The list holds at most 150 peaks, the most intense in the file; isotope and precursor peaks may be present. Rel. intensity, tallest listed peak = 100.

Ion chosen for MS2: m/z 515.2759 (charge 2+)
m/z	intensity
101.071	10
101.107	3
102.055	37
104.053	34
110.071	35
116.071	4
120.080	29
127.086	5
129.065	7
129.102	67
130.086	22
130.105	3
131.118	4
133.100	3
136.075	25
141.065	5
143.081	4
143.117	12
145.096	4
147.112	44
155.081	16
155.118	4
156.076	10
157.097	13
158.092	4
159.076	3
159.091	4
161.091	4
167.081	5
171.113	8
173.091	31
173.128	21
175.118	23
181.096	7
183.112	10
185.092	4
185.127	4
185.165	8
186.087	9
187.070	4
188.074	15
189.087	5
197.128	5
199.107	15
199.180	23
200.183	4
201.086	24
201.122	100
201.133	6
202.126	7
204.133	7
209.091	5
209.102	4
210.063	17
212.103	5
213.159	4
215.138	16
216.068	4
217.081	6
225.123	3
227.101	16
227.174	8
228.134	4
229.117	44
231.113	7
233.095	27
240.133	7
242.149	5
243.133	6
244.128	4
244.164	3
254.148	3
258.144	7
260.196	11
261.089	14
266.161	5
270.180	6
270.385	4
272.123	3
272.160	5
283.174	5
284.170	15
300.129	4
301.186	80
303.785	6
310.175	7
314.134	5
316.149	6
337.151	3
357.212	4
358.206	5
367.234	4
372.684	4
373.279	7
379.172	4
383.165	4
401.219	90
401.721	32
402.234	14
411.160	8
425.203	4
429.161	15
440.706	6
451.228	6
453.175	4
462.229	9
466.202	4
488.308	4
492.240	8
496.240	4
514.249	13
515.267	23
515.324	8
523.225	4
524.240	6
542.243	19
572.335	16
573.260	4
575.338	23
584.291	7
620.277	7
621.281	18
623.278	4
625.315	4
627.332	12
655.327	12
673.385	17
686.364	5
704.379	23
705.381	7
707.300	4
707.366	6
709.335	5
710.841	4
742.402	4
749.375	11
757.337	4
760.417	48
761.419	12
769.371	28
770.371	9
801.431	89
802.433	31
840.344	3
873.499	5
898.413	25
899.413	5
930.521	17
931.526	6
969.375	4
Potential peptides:
* VEPESDLLK: 99%
Formula: C45H76N10O17 | Precursor mass error: -1.7 ppm | Bond coverage: 7 of 8 | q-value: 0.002 | Source protein: Tight junction protein ZO-1-like isoform X1 (LOC116307187, A0A6P8J083) | Precursor neutral mass: 1028.537 Da | Order not shown by the fragments: V1-E2
Peaks accounted for:
| m/z | ion |
|---|---|
| 101.107 | imm(K) |
| 102.055 | imm(E) |
| 129.102 | y1-H2O |
| 130.086 | y1-NH3 |
| 130.105 | y1-H2O 13C |
| 147.112 | y1 |
| 201.122 | a2 |
| 202.126 | a2 13C |
| 229.117 | b2 |
| 260.196 | y2 |
| 314.134 | internal PES |
| 316.149 | internal SDL |
| 373.279 | y3 |
| 401.219 | y7^2 |
| 401.721 | y7^2 13C |
| 429.161 | internal PESD |
| 488.308 | y4 |
| 514.249 | a5 |
| 542.243 | b5 |
| 575.338 | y5 |
| 655.327 | internal PESDLL |
| 686.364 | y6-H2O |
| 704.379 | y6 |
| 705.381 | y6 13C |
| 801.431 | y7 |
| 802.433 | y7 13C |

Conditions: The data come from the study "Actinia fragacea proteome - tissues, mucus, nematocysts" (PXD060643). Taxonomy: Actinia fragacea. The sample: extract: SDT buffer protein extract, trypsin digest. The proteins were cleaved with trypsin. Setup: Q Exactive HF, HCD.